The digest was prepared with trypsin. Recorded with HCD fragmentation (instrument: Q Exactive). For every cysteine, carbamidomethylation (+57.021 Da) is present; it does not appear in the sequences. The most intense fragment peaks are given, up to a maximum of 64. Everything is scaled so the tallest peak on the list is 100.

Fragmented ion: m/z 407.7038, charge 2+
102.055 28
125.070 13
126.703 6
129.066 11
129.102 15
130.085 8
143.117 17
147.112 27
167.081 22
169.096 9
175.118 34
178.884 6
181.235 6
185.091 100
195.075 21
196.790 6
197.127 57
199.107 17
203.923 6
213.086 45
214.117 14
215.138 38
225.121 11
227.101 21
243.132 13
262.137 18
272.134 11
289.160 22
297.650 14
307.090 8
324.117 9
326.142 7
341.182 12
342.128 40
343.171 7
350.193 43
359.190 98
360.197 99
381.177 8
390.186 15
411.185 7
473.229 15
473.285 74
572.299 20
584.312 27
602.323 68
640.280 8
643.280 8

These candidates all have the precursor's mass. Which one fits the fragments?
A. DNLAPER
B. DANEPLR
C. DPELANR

C: DPELANR. b and y ion matches: 2 for A, 2 for B and 8 for C.

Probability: 99%
Annotated peaks:
| m/z | ion |
|---|---|
| 102.055 | immonium E |
| 175.118 | y1 |
| 185.091 | a2 |
| 195.075 | b2-H2O |
| 199.107 | int PE-CO |
| 213.086 | b2 |
| 215.138 | int EL-CO |
| 225.121 | int EL-H2O |
| 227.101 | int PE |
| 243.132 | int EL |
| 272.134 | y2-NH3 |
| 289.160 | y2 |
| 324.117 | b3-H2O |
| 341.182 | y6-H2O++ |
| 342.128 | b3 |
| 343.171 | y3-NH3 |
| 350.193 | y6++ |
| 360.197 | y3 |
| 473.285 | y4 |
| 584.312 | y5-H2O |
| 602.323 | y5 |